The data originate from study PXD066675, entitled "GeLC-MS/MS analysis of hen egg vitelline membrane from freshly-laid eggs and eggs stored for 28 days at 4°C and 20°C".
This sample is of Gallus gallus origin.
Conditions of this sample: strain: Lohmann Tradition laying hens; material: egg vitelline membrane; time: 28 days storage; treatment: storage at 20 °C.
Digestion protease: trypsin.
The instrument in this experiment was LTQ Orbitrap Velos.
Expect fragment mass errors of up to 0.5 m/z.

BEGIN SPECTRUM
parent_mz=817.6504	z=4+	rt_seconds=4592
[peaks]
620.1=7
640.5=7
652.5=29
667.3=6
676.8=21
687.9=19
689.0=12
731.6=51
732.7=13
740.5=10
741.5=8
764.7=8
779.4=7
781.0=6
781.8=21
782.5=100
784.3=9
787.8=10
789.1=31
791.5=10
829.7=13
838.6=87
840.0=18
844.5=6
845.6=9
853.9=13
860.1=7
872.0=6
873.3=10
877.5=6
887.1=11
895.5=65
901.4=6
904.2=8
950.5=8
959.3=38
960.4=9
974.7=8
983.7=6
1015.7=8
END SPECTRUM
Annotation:
  652.5 y11++
  687.9 y12++
  731.6 y13++
  740.5 b14++
  838.6 y15++
  904.2 b17++
  959.3 y17++
  1015.7 y18++
Top hit: ADLHVDM(ox)GPDGNLQLLTSAC(cam)RPTVQAQSTR, probability 0.90
PTMs: oxidation on M7 and carbamidomethylation on C20 | Chemical formula: C134H223N43O48S2 | Precursor mass error: -1.4 ppm | Bond coverage: 7 of 29 | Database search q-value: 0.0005 | Measured neutral mass: 3266.572 Da | Order not fixed by the main ion series: A1-N12, L16-T17, C20-R30